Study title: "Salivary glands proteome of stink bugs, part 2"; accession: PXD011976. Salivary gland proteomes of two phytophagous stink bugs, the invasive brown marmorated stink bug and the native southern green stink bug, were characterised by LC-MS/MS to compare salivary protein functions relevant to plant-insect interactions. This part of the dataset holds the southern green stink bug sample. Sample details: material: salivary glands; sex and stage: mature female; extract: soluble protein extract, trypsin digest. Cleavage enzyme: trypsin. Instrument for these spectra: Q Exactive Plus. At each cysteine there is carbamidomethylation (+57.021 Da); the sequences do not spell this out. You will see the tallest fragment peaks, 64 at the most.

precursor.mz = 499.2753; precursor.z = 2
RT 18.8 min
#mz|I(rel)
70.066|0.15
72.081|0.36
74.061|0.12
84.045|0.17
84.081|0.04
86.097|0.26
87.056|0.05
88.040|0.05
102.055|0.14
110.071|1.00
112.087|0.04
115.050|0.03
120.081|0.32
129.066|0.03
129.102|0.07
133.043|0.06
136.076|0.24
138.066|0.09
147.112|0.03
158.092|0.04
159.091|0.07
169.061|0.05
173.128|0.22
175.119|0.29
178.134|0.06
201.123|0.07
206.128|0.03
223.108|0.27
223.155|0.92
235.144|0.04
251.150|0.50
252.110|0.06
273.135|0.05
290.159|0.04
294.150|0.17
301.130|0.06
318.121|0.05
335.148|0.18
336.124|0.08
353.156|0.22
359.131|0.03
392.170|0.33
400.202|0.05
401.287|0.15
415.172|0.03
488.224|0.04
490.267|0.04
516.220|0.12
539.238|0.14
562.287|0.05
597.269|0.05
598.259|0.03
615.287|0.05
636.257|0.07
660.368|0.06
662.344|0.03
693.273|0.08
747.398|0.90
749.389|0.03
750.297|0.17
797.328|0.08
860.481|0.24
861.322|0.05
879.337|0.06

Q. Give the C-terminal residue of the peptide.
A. That is arginine (R).

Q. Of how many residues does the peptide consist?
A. A total of 9 residues.

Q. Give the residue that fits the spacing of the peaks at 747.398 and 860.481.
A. The gap is 113.083, which matches leucine or isoleucine (L/I), residue mass 113.084.

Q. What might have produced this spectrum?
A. HISSGDILR
P(correct): 0.99

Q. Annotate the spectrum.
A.
86.097 → imm L/I
88.040 → imm D
110.071 → imm H
112.087 → imm R-NH3
158.092 → y1-NH3
173.128 → int(IS-CO)
175.119 → y1
201.123 → int(IS)
223.155 → a2
251.150 → b2
401.287 → y3
490.267 → precursor-H2O 2+
660.368 → y6
747.398 → y7
860.481 → y8

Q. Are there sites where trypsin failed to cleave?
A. None.

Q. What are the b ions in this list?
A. b2.

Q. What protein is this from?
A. GTP:AMP phosphotransferase, mitochondrial (Adk3, A0A9P0HKY6), residues 32 to 40.

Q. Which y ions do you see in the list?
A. y1, y3, y6, y7 and y8.